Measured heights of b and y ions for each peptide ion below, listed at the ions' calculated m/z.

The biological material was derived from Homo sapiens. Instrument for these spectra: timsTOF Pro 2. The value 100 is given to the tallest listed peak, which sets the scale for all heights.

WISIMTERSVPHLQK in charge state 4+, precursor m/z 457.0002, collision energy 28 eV
388.255=58 (y3)
525.314=52 (y4)
547.309=100 (y9^2)
597.833=56 (y10^2)
622.367=57 (y5)
663.353=85 (y11^2)
763.411=61 (y13^2)
964.569=34 (y8)

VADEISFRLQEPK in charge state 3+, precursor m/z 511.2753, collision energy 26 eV
244.166=12 (y2)
373.208=15 (y3)
385.730=22 (y6^2)
415.182=8 (b4)
502.780=22 (y8^2)
528.266=9 (b5)
559.322=20 (y9^2)
614.351=9 (y5)
623.843=32 (y10^2)
681.357=100 (y11^2)
716.875=45 (y12^2)
770.452=11 (y6)
917.520=6 (y7)
918.468=10 (b8)
1004.552=8 (y8)
1031.552=6 (b9)

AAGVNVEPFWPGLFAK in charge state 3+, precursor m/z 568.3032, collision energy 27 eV
316.692=100 (y6^2)
413.214=69 (b5)
512.283=40 (b6)
632.377=77 (y6)
818.456=36 (y7)
885.446=24 (b9)
965.524=46 (y8)
1062.577=24 (y9)
1191.620=13 (y10)

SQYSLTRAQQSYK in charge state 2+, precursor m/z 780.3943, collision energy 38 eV
216.098=100 (b2)
310.176=60 (y2)
397.208=39 (y3)
653.325=65 (y5)
880.464=51 (y7)
907.463=53 (b8)
981.511=31 (y8)
1035.522=39 (b9)
1094.595=30 (y9)
1163.580=34 (b10)
1181.627=24 (y10)
1250.612=24 (b11)

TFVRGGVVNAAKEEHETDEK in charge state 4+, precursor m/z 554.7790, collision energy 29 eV
276.155=21 (y2)
309.672=20 (b6^2)
359.206=16 (b7^2)
379.669=20 (y6^2)
391.182=10 (y3)
408.740=19 (b8^2)
444.191=20 (y7^2)
465.761=31 (b9^2)
492.230=21 (y4)
501.280=26 (b10^2)
504.293=6 (b4)
572.759=22 (y9^2)
600.846=15 (b12^2)
608.278=72 (y10^2)
618.336=14 (b6)
621.273=19 (y5)
643.797=41 (y11^2)
665.367=16 (b13^2)
700.818=68 (y12^2)
717.404=100 (b7)
729.889=15 (b14^2)
750.352=16 (y13^2)
758.332=9 (y6)
798.418=12 (b15^2)
799.886=16 (y14^2)
816.473=16 (b8)
887.374=9 (y7)
930.516=11 (b9)
1001.553=3 (b10)
1016.417=8 (y8)
1072.590=13 (b11)
1144.512=6 (y9)
1215.549=11 (y10)

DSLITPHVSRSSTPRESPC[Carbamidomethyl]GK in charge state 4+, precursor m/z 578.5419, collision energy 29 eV
316.150=63 (b3)
417.200=24 (y7^2)
429.234=37 (b4)
465.727=60 (y8^2)
530.282=25 (b5)
548.250=58 (y5)
603.283=65 (y11^2)
774.383=100 (y14^2)
833.393=36 (y7)
891.439=27 (y16^2)
941.963=53 (y17^2)
1118.526=5 (y10)